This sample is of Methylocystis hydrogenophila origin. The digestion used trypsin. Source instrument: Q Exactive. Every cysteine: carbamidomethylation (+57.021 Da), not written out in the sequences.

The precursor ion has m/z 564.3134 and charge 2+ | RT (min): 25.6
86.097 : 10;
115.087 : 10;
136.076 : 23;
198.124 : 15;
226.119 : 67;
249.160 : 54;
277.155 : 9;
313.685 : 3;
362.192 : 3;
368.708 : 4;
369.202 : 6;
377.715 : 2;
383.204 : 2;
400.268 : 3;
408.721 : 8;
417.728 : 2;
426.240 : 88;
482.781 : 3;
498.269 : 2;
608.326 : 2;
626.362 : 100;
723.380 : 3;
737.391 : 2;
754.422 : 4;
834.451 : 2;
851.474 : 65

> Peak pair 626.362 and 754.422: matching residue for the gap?
The distance between the peaks is 128.060, which fits the residue mass of glutamine (Q), 128.059.

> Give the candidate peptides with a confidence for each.
YIPQPERPK
Confidence: confident

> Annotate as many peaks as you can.
626.362 y5; 426.240 y7++; 226.119 internal PQ; 851.474 y7; 249.160 a2; 136.076 Y immonium; 198.124 internal PQ-CO; 86.097 L/I immonium; 277.155 b2; 369.202 y6-NH3++; 368.708 y6-H2O++; 754.422 y6; 313.685 y5++; 400.268 y3; 482.781 y8++; 377.715 y6++; 417.728 y7-NH3++; 383.204 internal PER; 834.451 y7-NH3; 737.391 y6-NH3